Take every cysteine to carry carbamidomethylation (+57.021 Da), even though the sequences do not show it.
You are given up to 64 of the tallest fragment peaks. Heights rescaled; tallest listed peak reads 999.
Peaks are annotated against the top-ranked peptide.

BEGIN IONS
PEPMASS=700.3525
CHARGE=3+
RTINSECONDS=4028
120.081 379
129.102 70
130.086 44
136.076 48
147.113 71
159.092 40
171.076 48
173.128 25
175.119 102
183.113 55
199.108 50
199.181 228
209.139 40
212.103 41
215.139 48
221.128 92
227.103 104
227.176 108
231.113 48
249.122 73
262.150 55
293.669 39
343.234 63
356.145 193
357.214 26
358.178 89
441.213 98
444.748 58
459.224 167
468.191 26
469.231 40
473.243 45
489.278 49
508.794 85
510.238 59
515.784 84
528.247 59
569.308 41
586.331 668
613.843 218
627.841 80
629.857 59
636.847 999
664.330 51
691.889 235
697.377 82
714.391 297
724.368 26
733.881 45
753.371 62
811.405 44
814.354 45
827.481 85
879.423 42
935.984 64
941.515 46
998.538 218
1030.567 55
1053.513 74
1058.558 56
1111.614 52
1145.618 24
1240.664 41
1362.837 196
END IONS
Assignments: y5 at 586.33; imm(F) at 120.08; y6 at 714.39; y9 at 998.54; int PEE at 356.15; b4 at 459.22; int PE at 227.10; y1 at 175.12; b4-18 at 441.21; int FT-28 at 221.13; b3 at 358.18; y7 at 827.48; int FT at 249.12; b5-18 at 528.25; y2 at 262.15; a2 at 183.11; y10 at 1111.61; int PE-28 at 199.11; y4 at 489.28; int FT-18 at 231.11; y8 at 941.52; y13(2+) at 733.88; int PN at 212.10; y11 at 1240.66; y5-17 at 569.31; int PEEL at 469.23; y5(2+) at 293.67
Suggested sequence: (-17.03)-QVFTSSPEELGNIQPNLSR - 99%
Formula: C91H143N25O32; Bonds covered: 13 of 18; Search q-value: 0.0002; Source protein: Putative cytochrome P450 138 (cyp138, P9WPM3); Taxon: Mycobacterium tuberculosis; Measured neutral mass: 2098.036 Da; Residues whose order the peaks leave open: Q1-F3, P7-E8, N16-L17

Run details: Material from Mycobacterium tuberculosis TBR27 was analysed. Membrane domains of Mycobacterium tuberculosis were separated by sucrose density gradient into the inner membrane domain (IMD) and the conventional plasma membrane-cell wall fraction (PM-CW). Proteomes were compared in biological triplicates. A separate IP experiment used PyrD-HA to purify IMD vesicles, with wild-type as negative control. Sample details: material: inner membrane domain fraction; medium: Middlebrook 7H9 with OADC. Cleavage enzyme: trypsin. Instrument for these spectra: Q Exactive.